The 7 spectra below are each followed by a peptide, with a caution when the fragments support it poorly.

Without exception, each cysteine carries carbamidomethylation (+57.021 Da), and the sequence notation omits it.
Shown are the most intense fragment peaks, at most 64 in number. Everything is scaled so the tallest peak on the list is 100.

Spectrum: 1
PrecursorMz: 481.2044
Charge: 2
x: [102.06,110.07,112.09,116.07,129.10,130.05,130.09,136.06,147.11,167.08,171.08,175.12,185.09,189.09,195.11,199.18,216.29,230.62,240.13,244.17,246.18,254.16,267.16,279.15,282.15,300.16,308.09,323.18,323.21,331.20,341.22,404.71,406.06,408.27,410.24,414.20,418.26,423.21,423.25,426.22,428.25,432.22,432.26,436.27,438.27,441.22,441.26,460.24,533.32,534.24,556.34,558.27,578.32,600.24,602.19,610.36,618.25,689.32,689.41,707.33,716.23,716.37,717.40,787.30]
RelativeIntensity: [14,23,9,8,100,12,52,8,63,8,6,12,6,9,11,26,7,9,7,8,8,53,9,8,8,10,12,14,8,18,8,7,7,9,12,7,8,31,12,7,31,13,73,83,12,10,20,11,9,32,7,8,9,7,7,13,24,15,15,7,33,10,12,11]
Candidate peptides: unidentified

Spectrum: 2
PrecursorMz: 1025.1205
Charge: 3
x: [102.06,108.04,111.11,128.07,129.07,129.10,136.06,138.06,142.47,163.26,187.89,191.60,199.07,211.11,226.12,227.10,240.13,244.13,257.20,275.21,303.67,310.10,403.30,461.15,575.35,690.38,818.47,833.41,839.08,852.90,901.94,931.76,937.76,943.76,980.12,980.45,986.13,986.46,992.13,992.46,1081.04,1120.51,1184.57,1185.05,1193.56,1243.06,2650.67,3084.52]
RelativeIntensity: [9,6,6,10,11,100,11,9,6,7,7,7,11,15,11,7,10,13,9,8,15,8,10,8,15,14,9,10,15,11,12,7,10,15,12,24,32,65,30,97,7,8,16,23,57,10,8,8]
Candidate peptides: no confident match

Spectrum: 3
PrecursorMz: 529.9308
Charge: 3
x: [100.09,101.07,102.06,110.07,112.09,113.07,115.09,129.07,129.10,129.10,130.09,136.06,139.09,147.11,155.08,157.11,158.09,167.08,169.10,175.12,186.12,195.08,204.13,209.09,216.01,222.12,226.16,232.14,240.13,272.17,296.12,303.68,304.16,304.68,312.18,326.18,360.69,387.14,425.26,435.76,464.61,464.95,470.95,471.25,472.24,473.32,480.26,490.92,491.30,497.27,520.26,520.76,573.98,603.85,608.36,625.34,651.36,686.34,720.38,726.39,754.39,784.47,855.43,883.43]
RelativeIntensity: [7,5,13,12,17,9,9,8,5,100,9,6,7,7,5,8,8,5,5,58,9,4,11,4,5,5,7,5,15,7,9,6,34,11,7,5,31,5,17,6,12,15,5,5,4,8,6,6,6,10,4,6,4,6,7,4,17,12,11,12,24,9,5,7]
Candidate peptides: unknown

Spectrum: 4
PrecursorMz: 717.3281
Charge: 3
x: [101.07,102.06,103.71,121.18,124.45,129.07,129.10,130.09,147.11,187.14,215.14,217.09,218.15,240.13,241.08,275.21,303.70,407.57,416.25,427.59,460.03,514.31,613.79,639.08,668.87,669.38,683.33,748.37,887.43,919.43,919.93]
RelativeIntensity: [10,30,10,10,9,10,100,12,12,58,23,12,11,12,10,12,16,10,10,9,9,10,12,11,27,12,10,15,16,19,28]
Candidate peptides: unknown

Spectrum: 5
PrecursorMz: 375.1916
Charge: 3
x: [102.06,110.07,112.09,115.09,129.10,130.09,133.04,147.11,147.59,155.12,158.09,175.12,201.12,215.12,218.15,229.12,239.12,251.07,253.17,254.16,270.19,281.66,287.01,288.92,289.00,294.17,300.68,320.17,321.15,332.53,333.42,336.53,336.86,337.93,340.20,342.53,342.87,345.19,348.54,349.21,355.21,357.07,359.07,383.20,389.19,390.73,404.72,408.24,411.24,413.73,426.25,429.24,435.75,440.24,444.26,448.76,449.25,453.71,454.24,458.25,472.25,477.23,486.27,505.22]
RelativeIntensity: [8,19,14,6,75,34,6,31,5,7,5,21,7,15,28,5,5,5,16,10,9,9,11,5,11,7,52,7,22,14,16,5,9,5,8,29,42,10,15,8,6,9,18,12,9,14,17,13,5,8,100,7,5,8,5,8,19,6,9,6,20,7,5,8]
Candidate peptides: no reliable match

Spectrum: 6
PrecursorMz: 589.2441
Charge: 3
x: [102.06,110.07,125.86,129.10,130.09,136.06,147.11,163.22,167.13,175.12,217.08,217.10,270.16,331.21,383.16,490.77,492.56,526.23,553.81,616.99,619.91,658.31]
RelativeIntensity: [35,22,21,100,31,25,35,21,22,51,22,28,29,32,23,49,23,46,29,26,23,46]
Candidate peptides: no reliable match

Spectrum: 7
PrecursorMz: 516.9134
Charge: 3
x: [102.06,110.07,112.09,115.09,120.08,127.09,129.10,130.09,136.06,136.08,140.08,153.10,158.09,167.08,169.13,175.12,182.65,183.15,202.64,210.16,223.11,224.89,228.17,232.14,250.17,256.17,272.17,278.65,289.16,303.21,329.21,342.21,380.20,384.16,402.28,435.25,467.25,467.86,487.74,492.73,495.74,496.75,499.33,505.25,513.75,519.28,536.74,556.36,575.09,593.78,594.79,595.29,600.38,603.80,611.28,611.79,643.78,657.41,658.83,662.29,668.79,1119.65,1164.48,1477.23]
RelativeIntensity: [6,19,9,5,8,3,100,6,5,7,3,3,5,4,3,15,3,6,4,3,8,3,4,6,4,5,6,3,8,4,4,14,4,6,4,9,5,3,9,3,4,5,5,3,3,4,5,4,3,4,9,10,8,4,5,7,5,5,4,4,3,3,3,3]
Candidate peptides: no confident match

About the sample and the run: Organism of origin: Homo sapiens. Acquired on Q Exactive HF.